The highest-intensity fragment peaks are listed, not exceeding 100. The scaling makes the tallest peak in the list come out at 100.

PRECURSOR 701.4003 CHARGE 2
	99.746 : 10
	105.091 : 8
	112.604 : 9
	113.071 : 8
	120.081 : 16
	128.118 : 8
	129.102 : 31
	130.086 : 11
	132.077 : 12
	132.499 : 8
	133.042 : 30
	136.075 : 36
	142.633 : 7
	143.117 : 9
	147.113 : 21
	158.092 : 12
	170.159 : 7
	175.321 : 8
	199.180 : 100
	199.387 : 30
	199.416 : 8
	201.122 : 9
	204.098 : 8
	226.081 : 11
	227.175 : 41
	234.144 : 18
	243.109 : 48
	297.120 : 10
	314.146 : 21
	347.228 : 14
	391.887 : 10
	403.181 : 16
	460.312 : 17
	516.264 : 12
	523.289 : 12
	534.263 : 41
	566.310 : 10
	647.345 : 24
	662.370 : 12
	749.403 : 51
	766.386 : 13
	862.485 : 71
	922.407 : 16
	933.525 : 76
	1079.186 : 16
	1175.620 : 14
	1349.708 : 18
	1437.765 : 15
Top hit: LLNQALSSDILSK, probability 0.99
Precursor mass error: -1.0 ppm | Share of listed intensity explained: 57% | Cleavages seen: 9 of 12 | Protein: Xaa-Pro dipeptidase (A0A3Q0KJ07) | Location: 435-447 | Taxon: Schistosoma mansoni
Fragment matches: 147.113 = y1; 234.144 = y2; 347.228 = y3; 460.312 = y4; 662.370 = y6; 749.403 = y7; 862.485 = y8; 933.525 = y9; 1175.620 = y11; 227.175 = b2; 129.102 = y1-H2O; 130.086 = y1-NH3; 523.289 = b5-NH3; 199.180 = a2; 201.122 = internal LS; 243.109 = internal NQ; 314.146 = internal NQA; 403.181 = internal LSSD

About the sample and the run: The sample comes from Schistosoma mansoni. Recorded for this sample: material: esophageal fragment of adult worm; time: adult, 45 days after mouse infection. For digestion, trypsin was used. For these measurements the instrument was Q Exactive HF.